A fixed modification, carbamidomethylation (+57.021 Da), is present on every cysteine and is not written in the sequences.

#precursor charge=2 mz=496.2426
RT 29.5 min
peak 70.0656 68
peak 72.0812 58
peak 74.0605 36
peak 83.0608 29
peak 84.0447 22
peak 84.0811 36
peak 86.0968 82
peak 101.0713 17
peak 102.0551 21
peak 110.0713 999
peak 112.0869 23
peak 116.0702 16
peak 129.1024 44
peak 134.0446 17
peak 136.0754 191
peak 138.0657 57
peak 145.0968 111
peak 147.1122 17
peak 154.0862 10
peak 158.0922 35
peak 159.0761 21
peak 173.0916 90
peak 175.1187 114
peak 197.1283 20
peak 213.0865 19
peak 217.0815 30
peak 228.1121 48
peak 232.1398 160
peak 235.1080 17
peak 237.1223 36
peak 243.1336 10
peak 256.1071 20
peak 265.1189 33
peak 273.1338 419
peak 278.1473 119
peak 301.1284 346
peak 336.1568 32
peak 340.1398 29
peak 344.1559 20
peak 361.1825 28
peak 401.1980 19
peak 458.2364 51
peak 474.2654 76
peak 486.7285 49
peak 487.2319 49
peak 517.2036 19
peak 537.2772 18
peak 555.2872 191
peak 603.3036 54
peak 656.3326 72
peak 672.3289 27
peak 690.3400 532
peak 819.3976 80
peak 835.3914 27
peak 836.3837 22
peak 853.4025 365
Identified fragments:
- 555.29: y5
- 136.08: Imm-Y
- 278.15: y5²⁺
- 175.12: y1
- 145.10: a2
- 173.09: b2
- 819.40: y7
- 656.33: y6
- 70.07: Imm-P
- 458.24: y4
- 74.06: a1
- 158.09: y1-NH3
- 336.16: b3
- 361.18: y3
- 112.09: Imm-R-NH3
- 344.16: y3-NH3
- 401.20: y7-H2O²⁺
- 537.28: y5-H2O
Peptide call: TAYTPPADR
Posterior probability: 0.90
Also possible: nothing close
Mods: none | Formula: C43H66N12O15 | Monoisotopic mass: 990.4771 Da | Bond coverage: 6 of 8 | Source protein: Cell division protein CrgA (crgA, A0A9R0U4I8) | Position in protein: 10-18 | Taxon: Amycolatopsis mediterranei | Residues the ladder does not order: T1-A2, A7-D8

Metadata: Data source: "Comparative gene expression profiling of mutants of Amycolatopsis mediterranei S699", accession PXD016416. Organism(s): Amycolatopsis mediterranei S699. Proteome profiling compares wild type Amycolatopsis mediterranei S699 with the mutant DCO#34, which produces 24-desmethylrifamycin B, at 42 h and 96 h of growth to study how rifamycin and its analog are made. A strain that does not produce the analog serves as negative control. The sample: material: cells. The protease used was trypsin. Spectrometer: Q Exactive.